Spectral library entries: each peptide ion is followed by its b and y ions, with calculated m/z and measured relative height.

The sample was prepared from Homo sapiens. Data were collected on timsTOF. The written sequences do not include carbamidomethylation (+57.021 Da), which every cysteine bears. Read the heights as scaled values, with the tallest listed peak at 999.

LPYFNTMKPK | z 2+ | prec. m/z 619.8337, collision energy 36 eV
[211.144,741] "b2"
[244.166,440] "y2"
[372.261,999] "y3"
[521.276,988] "b4"
[604.349,505] "y5"
[635.319,559] "b5"
[718.392,612] "y6"
[865.460,849] "y7"
[867.407,537] "b7"
[1028.523,344] "y8"
[1125.576,419] "y9"

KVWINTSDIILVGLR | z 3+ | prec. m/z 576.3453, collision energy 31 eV
[345.224,240] "y3"
[414.250,81] "b3"
[444.293,304] "y4"
[527.334,214] "b4"
[529.287,592] "b9(2+)"
[557.377,695] "y5"
[641.377,454] "b5"
[642.372,420] "b11(2+)"
[670.461,313] "y6"
[783.545,630] "y7"
[829.457,197] "b7"
[898.572,274] "y8"
[944.484,999] "b8"
[985.604,249] "y9"
[1057.568,382] "b9"
[1170.652,81] "b10"

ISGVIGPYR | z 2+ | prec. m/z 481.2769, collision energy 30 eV
[258.145,376] "b3"
[492.257,443] "y4"
[605.341,999] "y5"
[704.409,353] "y6"
[761.430,796] "y7"
[787.435,413] "b8"
[848.462,743] "y8"

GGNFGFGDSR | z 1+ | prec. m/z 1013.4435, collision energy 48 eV
[262.151,999] "y2"
[377.178,669] "y3"
[638.289,460] "y6"
[752.300,521] "b8"
[785.358,487] "y7"